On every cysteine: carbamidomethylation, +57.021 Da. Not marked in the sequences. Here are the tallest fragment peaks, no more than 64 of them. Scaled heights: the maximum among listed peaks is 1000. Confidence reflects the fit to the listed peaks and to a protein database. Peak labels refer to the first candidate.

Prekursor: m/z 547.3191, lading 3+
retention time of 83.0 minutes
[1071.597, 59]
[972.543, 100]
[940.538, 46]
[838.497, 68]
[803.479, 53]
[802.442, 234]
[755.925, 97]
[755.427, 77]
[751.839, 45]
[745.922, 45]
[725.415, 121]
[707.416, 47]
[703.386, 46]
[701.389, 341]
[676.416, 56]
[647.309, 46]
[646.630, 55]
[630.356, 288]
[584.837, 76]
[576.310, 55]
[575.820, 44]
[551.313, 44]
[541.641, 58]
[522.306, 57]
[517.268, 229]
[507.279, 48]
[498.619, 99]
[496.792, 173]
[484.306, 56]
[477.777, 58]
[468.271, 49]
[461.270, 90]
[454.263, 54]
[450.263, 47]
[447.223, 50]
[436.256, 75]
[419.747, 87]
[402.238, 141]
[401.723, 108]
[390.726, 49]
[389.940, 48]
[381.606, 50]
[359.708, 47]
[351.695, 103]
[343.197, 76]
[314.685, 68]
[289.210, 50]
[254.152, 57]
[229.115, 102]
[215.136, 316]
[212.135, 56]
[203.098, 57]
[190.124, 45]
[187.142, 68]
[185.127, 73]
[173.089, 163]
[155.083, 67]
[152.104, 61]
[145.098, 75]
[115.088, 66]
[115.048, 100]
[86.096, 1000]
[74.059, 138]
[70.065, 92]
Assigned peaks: Imm-P 70.065 | y1^2+ 74.059 | Imm-L/I 86.096 | a2 187.142 | b2 215.136 | y6^2+ 401.723 | b5 484.306 | precursor-NH3^3+ 541.641 | y6 802.442 | b9 838.497
Call: ITIVGGSIPERVRDK (good)
Modified residues: none | Formula: C71H126N22O22 | Share of listed intensity explained: 33% | Bonds covered: 4 of 14 | From protein: Omega-amidase NIT2-B (L484_003768, W9QPM2) | Residues the ladder does not order: I1-T2, I3-G5, G6-P9, E10-D14

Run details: The origin of the sample is Morus alba. Experimental condition: material: suspension culture cells; extract: total protein, phenol extraction, tryptic digest; time: 72 h. Digestion protease: trypsin. Fragmentation by CID; spectra measured on 6550 iFunnel Q-TOF LC/MS.